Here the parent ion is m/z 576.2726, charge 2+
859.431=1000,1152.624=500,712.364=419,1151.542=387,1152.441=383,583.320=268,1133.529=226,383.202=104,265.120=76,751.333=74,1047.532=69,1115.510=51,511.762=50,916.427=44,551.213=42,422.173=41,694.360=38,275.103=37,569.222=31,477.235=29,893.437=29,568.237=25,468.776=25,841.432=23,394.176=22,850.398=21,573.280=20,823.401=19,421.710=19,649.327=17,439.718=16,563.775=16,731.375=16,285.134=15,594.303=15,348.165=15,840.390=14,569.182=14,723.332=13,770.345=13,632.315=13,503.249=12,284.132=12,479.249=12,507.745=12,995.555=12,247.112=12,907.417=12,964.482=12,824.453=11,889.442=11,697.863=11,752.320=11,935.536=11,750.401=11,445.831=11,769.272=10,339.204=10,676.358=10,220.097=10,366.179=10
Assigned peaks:
284.132 y2 +HQ
383.202 y3 +V
583.320 y4 +K(lac)
712.364 y5 +E
859.431 y6 +F
569.222 b4
366.179 y3-NH3
694.360 y5-H2O
348.165 y5-NH3 2+
841.432 y6-H2O
421.710 y6-NH3 2+
275.103 b2-H2O
422.173 b3-H2O
551.213 b4-H2O
751.333 b5-H2O
752.320 b5-NH3
850.398 b6-H2O
265.120 a2
1151.542 prec
477.235 int FEK(lac)
Leading candidate: EYFEK(lac)VHQ
Confidence in the match: strong
Precursor mass error: +1.0 ppm | Bonds covered: 5 of 7 | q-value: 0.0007 | Precursor neutral mass: 1150.531 Da | Order taken from the database: E1-Y2, H7-Q8

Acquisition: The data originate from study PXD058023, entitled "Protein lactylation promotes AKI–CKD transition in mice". The sample was taken from Mus musculus. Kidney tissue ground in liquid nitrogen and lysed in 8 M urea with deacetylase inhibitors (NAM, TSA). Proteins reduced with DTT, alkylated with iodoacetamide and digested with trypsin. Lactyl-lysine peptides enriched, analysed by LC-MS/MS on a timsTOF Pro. The peptides come from proteins digested with trypsin. Spectrometer: timsTOF Pro. Note that fragments of known charge are reported as if singly charged.